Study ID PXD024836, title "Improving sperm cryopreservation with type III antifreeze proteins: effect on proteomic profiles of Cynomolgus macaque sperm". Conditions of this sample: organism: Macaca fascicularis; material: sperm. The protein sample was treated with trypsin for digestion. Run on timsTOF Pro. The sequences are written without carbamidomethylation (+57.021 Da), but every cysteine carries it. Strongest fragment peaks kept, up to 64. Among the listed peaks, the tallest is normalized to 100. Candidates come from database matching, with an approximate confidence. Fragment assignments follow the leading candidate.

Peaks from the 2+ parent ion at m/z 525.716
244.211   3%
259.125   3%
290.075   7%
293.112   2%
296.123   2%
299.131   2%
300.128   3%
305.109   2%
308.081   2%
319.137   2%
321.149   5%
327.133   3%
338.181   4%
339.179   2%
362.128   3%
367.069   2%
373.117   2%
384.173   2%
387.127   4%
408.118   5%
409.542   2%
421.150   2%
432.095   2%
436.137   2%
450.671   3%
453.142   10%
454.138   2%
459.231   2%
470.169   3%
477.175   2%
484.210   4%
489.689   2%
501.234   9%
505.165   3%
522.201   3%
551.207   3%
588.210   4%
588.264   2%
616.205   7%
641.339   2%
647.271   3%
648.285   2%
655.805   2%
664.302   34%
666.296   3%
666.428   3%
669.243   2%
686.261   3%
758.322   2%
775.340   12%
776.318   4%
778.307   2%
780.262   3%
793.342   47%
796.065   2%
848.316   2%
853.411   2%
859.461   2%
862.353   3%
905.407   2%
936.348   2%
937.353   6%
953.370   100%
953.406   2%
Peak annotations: 338.181 = y2 | 501.234 = y3 | 664.302 = y4 | 793.342 = y5 | 953.370 = y6 | 387.127 = b3 | 321.149 = y2-NH3 | 484.210 = y3-NH3 | 647.271 = y4-NH3 | 775.340 = y5-H2O | 776.318 = y5-NH3 | 936.348 = y6-NH3 | 290.075 = internal CE | 293.112 = internal EY | 327.133 = internal YY | 453.142 = internal CEY
Best match: PCEYYYR
Estimated probability: 98%
Elemental formula: C48H63N11O14S; Theoretical neutral mass: 1049.4277 Da; Intensity explained: 67%; Neutral mass: 1049.417 Da; Peptide ends: one end was not made by the enzyme